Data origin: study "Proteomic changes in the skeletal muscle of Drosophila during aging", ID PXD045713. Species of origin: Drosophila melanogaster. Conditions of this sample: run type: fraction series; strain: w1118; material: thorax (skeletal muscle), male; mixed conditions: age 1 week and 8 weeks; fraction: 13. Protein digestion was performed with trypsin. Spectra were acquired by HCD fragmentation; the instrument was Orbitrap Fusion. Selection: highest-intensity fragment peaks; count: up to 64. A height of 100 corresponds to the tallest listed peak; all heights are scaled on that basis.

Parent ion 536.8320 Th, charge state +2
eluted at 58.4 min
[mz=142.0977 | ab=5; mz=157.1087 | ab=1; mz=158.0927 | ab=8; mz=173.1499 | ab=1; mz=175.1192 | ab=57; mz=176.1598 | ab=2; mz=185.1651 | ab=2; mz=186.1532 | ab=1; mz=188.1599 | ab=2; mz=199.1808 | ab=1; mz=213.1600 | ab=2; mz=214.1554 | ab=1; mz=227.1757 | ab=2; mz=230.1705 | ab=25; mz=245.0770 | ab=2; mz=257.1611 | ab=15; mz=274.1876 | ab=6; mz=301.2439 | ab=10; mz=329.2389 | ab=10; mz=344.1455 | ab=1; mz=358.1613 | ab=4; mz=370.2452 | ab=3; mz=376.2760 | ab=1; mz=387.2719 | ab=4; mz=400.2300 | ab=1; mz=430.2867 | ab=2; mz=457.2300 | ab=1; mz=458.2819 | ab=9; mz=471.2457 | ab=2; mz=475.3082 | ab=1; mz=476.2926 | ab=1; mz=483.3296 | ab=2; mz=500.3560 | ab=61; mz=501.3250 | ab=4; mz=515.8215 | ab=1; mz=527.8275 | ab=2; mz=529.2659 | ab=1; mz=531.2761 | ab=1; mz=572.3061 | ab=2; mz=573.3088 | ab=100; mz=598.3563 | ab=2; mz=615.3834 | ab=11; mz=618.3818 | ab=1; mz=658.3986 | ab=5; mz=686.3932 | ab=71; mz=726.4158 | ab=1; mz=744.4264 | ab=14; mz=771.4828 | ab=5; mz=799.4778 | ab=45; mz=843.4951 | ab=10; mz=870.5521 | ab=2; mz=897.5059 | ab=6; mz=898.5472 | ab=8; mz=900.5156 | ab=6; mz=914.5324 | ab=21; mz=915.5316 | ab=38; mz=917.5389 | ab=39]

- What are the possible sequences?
    [TMT6plex]-VEDIIVR [confident, 99%]

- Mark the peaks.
  157.1087 [y1-H2O]; 158.0927 [y1-NH3]; 175.1192 [y1]; 185.1651 [int IV-CO]; 199.1808 [int II-CO]; 213.1600 [int IV]; 227.1757 [int II]; 230.1705 [whole tag]; 245.0770 [int ED]; 257.1611 [y2-NH3]; 274.1876 [y2]; 301.2439 [a1]; 329.2389 [b1]; 358.1613 [int EDI]; 370.2452 [y3-NH3]; 387.2719 [y3]; 430.2867 [a2]; 458.2819 [b2]; 471.2457 [int EDII]; 483.3296 [y4-NH3]; 500.3560 [y4]; 527.8275 [prec-H2O++]; 573.3088 [b3]; 598.3563 [y5-NH3]; 615.3834 [y5]; 658.3986 [a4]; 686.3932 [b4]; 726.4158 [y6-H2O]; 744.4264 [y6]; 771.4828 [a5]; 799.4778 [b5]; 870.5521 [a6]; 898.5472 [b6]

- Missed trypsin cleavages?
  None were missed.

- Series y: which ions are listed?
  y1, y2, y3, y4, y5 and y6.

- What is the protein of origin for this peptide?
  Z band alternatively spliced PDZ-motif protein 67, isoform G (Zasp67, Q9VT49), residues 47 to 53.